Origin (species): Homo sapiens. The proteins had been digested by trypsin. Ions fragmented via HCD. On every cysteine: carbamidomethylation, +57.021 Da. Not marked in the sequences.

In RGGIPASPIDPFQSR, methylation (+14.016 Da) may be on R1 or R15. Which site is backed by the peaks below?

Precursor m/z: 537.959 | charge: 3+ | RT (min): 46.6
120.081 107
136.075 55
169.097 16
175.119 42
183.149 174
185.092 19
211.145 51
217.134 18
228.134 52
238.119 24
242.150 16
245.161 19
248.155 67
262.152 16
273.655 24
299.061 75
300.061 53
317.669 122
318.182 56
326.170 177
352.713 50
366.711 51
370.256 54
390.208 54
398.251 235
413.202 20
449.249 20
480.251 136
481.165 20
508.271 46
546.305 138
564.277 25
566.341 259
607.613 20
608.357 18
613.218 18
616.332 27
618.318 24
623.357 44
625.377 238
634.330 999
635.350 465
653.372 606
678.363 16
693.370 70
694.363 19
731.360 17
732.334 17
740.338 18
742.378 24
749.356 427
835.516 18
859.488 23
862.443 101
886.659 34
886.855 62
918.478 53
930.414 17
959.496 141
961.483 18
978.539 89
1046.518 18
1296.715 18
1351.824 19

The signal assigned to y5 at 634.330, b7 at 653.372 and y6 at 749.356 is compatible with R1 and not with R15. Assigned site R1: R(+14.02)GGIPASPIDPFQSR.

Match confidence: 99%
Fragment matches:
* 120.08 = imm F
* 169.10 = internal PA
* 175.12 = y1
* 183.15 = internal IP-CO
* 185.09 = internal SP
* 211.15 = internal IP
* 228.13 = internal GGI
* 248.16 = b5++
* 262.15 = y2
* 317.67 = y5++
* 318.18 = b7-H2O++
* 326.17 = internal PID
* 366.71 = b8-H2O++
* 370.26 = a4
* 390.21 = y3
* 398.25 = b4
* 413.20 = internal SPID
* 480.25 = y8++
* 566.34 = b6
* 625.38 = a7
* 634.33 = y5
* 653.37 = b7
* 732.33 = y6-NH3
* 749.36 = y6
* 862.44 = y7
* 959.50 = y8
* 978.54 = b10
* 1046.52 = y9